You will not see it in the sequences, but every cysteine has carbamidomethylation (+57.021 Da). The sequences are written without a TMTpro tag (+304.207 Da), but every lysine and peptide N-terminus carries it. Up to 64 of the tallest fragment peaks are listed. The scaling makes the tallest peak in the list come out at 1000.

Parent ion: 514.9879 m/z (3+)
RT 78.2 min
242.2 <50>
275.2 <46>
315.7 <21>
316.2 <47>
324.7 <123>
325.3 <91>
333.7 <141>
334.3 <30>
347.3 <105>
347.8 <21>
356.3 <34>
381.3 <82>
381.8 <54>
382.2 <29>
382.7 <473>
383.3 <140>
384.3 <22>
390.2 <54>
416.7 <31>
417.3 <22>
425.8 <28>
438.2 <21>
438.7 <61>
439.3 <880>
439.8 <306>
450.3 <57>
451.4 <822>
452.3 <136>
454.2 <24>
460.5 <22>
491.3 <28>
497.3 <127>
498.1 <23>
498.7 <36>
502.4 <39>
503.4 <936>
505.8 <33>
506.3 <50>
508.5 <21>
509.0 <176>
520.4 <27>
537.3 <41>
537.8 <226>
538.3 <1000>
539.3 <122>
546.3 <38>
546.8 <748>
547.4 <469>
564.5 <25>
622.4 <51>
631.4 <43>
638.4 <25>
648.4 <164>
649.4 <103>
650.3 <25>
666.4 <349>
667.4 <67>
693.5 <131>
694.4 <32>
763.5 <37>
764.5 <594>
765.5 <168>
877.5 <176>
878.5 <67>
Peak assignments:
* 451.4 = y1 +K
* 538.3 = y2 +S
* 666.4 = y3 +Q
* 333.7 = y3(2+)
* 390.2 = y4(2+) +L
* 425.8 = y5(2+) +A
* 622.4 = b3 +FAV
* 693.5 = b4 +A
* 347.3 = b4(2+)
* 764.5 = b5 +A
* 382.7 = b5(2+)
* 877.5 = b6 +L
* 439.3 = b6(2+)
* 503.4 = b7(2+) +Q
* 520.4 = y2-18
* 648.4 = y3-18
* 381.3 = y4-18(2+)
* 546.8 = b8(2+) or y8(2+)
* 509.0 = prec-18(3+)
* 539.3 = y2 iso1
* 667.4 = y3 iso1
* 694.4 = b4 iso1
* 765.5 = b5 iso1
* 878.5 = b6 iso1
Hits:
- FAVAALQSK: 0.99
Formula: C59[13C]14H121N13[15N]4O18; Calculated mass: 1541.9427 Da; Backbone bonds with an ion: 6 of 8; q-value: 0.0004; Protein: ORC ubiquitin ligase 1 (OBI1, Q5W0B1); Organism: Homo sapiens; Measured neutral mass: 1541.942 Da

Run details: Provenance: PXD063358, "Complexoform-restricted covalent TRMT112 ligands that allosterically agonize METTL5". This one is from Homo sapiens. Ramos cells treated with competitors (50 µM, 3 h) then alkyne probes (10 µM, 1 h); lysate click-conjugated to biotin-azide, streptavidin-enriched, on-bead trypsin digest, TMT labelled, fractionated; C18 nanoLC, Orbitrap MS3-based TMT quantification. Recorded for this sample: strain: Ramos; material: cells; extract: streptavidin enrichment of probe-labelled proteins (protein-directed ABPP); method: TMT multiplex, MS3, Orbitrap; multiplexed conditions: DMSO or competitors FWG-1A, FWG-1B, FWG-2A, FWG-2B (50 µM, 3 h) followed by alkyne probes FWG-3A, FWG-3B, FWG-4A, FWG-4B (10 µM, 1 h); fraction: 01. Cleavage enzyme: trypsin. Acquired with CID fragmentation. The fragment scans are low resolution (about ±0.5 m/z).